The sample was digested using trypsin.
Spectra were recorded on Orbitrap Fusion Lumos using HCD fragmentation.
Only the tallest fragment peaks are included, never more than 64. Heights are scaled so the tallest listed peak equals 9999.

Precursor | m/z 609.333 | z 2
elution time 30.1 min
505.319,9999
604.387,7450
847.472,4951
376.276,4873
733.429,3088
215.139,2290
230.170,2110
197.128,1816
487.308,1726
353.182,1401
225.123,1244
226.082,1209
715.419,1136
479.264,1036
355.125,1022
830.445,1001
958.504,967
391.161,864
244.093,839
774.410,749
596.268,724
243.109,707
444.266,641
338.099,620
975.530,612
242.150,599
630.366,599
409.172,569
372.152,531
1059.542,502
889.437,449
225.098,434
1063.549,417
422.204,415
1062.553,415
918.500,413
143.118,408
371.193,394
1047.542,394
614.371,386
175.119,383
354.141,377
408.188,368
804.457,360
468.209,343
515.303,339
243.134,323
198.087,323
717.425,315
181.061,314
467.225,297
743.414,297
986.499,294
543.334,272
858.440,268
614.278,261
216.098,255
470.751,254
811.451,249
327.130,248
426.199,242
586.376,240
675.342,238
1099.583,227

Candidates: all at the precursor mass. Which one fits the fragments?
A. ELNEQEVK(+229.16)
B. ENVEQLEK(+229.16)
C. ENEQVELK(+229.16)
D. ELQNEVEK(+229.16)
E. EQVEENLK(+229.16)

Candidate D, ELQNEVEK(+229.16). The matched b and y ions number 5 for A, 3 for B, 2 for C, 9 for D and 1 for E.

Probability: 99%
Peak annotations: [(505.32, "y2"), (604.39, "y3"), (847.47, "y5"), (376.28, "y1"), (733.43, "y4"), (215.14, "a2"), (230.17, "tag ion"), (487.31, "y2-H2O"), (353.18, "b3-H2O"), (225.12, "b2-H2O"), (226.08, "internal NE-H2O"), (715.42, "y4-H2O"), (479.26, "y6-H2O++"), (830.45, "y5-NH3"), (958.50, "y6-NH3"), (244.09, "internal NE"), (596.27, "b5-H2O"), (243.11, "internal QN"), (975.53, "y6"), (242.15, "internal LQ"), (372.15, "internal QNE"), (371.19, "b3"), (354.14, "internal QNE-H2O"), (468.21, "b4-NH3"), (243.13, "b2"), (467.23, "b4-H2O"), (614.28, "b5"), (216.10, "internal NE-CO"), (586.38, "y3-H2O")]